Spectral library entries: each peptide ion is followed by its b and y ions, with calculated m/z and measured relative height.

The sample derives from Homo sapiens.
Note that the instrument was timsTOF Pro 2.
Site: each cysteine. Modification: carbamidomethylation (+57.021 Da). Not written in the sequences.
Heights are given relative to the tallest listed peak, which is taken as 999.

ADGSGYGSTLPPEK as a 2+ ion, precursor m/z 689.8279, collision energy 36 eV
  373.208: 772 <y3>
  470.261: 960 <y4>
  551.210: 415 <b6>
  608.231: 999 <b7>
  771.425: 525 <y7>
  828.446: 895 <y8>
  909.395: 376 <b10>
  1135.563: 506 <y11>

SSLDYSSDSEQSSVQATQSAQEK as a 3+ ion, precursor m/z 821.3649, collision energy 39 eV
  403.182: 999 <b4>
  562.283: 700 <y5>
  653.278: 619 <b6>
  690.342: 796 <y6>
  791.389: 568 <y7>
  855.337: 756 <b8>
  861.892: 654 <y16 2+>
  862.427: 553 <y8>
  942.369: 411 <b9>
  990.485: 614 <y9>
  1071.411: 609 <b10>
  1373.534: 259 <b13>

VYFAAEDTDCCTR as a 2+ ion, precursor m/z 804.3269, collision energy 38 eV
  263.139: 999 <b2>
  410.207: 633 <b3>
  481.245: 178 <b4>
  552.282: 516 <b5>
  596.228: 311 <y4>
  681.324: 216 <b6>
  711.255: 849 <y5>
  796.351: 877 <b7>
  812.303: 255 <y6>
  897.399: 549 <b8>
  927.329: 616 <y7>
  1012.426: 322 <b9>
  1056.372: 583 <y8>
  1127.409: 305 <y9>
  1198.446: 833 <y10>
  1345.515: 527 <y11>

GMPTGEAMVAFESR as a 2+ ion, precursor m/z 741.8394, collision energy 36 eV
  262.151: 634 <y2>
  286.122: 461 <b3>
  387.170: 503 <b4>
  391.194: 607 <y3>
  444.191: 611 <b5>
  538.262: 834 <y4>
  573.234: 430 <b6>
  609.299: 919 <y5>
  644.271: 446 <b7>
  708.367: 907 <y6>
  775.311: 526 <b8>
  839.408: 484 <y7>
  874.380: 999 <b9>
  910.445: 411 <y8>
  1039.488: 315 <y9>
  1096.509: 711 <y10>
  1197.557: 250 <y11>
  1294.610: 315 <y12>

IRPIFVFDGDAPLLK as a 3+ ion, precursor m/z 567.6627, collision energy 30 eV
  314.202: 999 <b5 2+>
  373.281: 584 <y3>
  470.334: 555 <y4>
  480.329: 711 <b4>
  537.795: 85 <y10 2+>
  541.371: 406 <y5>
  627.398: 626 <b5>
  713.419: 728 <y7>
  721.396: 322 <b13 2+>
  726.466: 703 <b6>
  828.446: 300 <y8>
  873.535: 453 <b7>
  975.515: 614 <y9>

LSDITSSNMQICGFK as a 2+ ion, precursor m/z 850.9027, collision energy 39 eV
  294.181: 845 <y2>
  511.233: 799 <y4>
  530.282: 622 <b5>
  624.317: 771 <y5>
  752.376: 999 <y6>
  818.389: 714 <b8>
  883.416: 451 <y7>
  1171.523: 651 <y10>

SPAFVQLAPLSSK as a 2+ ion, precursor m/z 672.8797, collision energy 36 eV
  234.145: 72 <y2>
  256.129: 713 <b3>
  321.177: 120 <y3>
  403.198: 638 <b4>
  434.261: 95 <y4>
  502.266: 399 <b5>
  531.314: 999 <y5>
  602.351: 543 <y6>
  630.325: 318 <b6>
  715.435: 504 <y7>
  743.409: 173 <b7>
  814.446: 219 <b8>
  843.493: 624 <y8>
  911.499: 47 <b9>
  942.562: 546 <y9>
  1024.583: 57 <b10>
  1089.630: 117 <y10>
  1111.615: 69 <b11>
  1160.667: 113 <y11>
  1198.647: 83 <b12>
  1257.720: 52 <y12>

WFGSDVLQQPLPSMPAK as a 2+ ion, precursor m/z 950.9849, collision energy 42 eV
  315.203: 999 <y3>
  533.275: 595 <y5>
  593.235: 750 <b5>
  630.328: 653 <y6>
  692.304: 434 <b6>
  840.465: 585 <y8>
  933.446: 331 <b8>
  968.523: 517 <y9>
  1061.505: 288 <b9>
  1096.582: 429 <y10>
  1423.761: 288 <y13>

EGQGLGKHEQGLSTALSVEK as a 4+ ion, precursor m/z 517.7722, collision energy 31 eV
  276.155: 937 <y2>
  372.151: 613 <b4>
  375.224: 595 <y3>
  462.256: 679 <y4>
  468.730: 701 <b9 2+>
  532.760: 524 <b10 2+>
  561.270: 950 <b11 2+>
  575.340: 613 <y5>
  617.812: 932 <b12 2+>
  646.377: 999 <y6>
  661.328: 693 <b13 2+>
  670.352: 377 <b7>
  711.852: 488 <b14 2+>
  747.371: 883 <b15 2+>
  747.425: 808 <y7>
  807.411: 670 <b8>
  834.457: 701 <y8>
  847.429: 551 <b17 2+>
  877.476: 537 <y17 2+>
  936.453: 631 <b9>
  1234.617: 426 <b12>

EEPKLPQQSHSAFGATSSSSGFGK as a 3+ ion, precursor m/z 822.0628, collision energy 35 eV
  597.324: 524 <b5>
  666.831: 497 <b12 2+>
  822.436: 718 <b7>
  857.400: 664 <y9>
  934.432: 999 <y19 2+>
  985.466: 540 <b19 2+>
  990.974: 756 <y20 2+>
  1103.548: 723 <y22 2+>
  1132.527: 605 <y12>

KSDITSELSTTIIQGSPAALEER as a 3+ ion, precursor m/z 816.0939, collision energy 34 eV
  304.162: 484 <y2>
  381.187: 643 <b7 2+>
  393.211: 684 <y7 2+>
  433.204: 515 <y3>
  437.729: 639 <b8 2+>
  529.267: 999 <y10 2+>
  545.293: 197 <b5>
  546.288: 328 <y4>
  582.293: 619 <b11 2+>
  585.809: 823 <y11 2+>
  617.325: 339 <y5>
  632.325: 377 <b6>
  638.835: 422 <b12 2+>
  688.362: 425 <y6>
  692.875: 512 <y13 2+>
  695.377: 591 <b13 2+>
  743.399: 325 <y14 2+>
  759.406: 453 <b14 2+>
  761.368: 411 <b7>
  785.415: 588 <y7>
  787.917: 249 <b15 2+>
  831.433: 363 <b16 2+>
  872.447: 467 <y8>
  874.452: 328 <b8>
  929.469: 937 <y9>
  951.494: 311 <y18 2+>
  1057.527: 228 <y10>
  1058.560: 788 <y20 2+>
  1062.531: 218 <b10>
  1163.579: 442 <b11>
  1170.611: 349 <y11>
  1276.663: 266 <b12>
  1283.695: 218 <y12>
  1389.747: 152 <b13>
  1517.806: 394 <b14>

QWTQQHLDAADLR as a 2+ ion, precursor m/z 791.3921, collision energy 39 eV
  288.203: 548 <y2>
  315.145: 543 <b2>
  403.230: 739 <y3>
  416.193: 999 <b3>
  474.267: 445 <y4>
  544.251: 825 <b4>
  545.304: 602 <y5>
  660.331: 619 <y6>
  672.310: 673 <b5>
  773.415: 760 <y7>
  809.369: 640 <b6>
  910.474: 966 <y8>
  922.453: 364 <b7>
  1037.480: 250 <b8>
  1038.533: 472 <y9>
  1166.591: 348 <y10>
  1294.581: 326 <b11>
  1453.718: 358 <y12>